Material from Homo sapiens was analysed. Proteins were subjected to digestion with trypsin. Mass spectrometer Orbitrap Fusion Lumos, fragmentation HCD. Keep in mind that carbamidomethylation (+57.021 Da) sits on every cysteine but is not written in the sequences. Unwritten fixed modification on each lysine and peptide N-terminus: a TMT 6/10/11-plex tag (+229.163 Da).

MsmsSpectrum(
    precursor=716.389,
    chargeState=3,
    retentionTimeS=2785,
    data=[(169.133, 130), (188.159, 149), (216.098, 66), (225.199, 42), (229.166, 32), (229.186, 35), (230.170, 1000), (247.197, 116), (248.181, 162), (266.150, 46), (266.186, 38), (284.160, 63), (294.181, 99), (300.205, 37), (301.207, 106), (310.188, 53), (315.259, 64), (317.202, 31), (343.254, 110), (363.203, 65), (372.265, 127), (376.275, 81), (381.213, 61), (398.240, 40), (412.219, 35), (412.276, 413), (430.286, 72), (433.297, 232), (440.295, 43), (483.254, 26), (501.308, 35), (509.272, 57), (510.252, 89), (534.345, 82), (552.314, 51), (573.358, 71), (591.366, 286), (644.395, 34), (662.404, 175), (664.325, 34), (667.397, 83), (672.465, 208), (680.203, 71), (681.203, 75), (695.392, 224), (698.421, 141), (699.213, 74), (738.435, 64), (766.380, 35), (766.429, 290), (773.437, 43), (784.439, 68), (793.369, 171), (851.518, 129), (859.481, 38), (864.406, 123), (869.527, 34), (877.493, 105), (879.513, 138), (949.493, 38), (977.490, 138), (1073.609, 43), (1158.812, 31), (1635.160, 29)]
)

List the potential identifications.
LS[Phospho]PGEALPPVSQAGTGK
Match probability: 99%
Not ruled out: none

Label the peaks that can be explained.
mz,ion
216.10,int. SQ
230.17,tag ion
266.15,int. PVS-H2O
284.16,int. PVS
294.18,int. PPV
315.26,a_1
343.25,b_1
376.28,y_1
381.21,int. PPVS
412.22,int. PVSQ
412.28,b_2-H3PO4
433.30,y_2
483.25,int. PVSQA
509.27,int. PPVSQ
510.25,b_2
534.35,y_3
573.36,y_4-H2O
591.37,y_4
644.40,y_5-H2O
662.40,y_5
664.33,b_4
695.39,b_5-H3PO4
766.43,b_6-H3PO4
773.44,y_6-NH3
793.37,b_5
859.48,y_7-H2O
864.41,b_6
877.49,y_7
879.51,b_7-H3PO4
949.49,a_7
977.49,b_7
1073.61,y_9

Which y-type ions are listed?
y1, y2, y3, y4, y5, y7 and y9.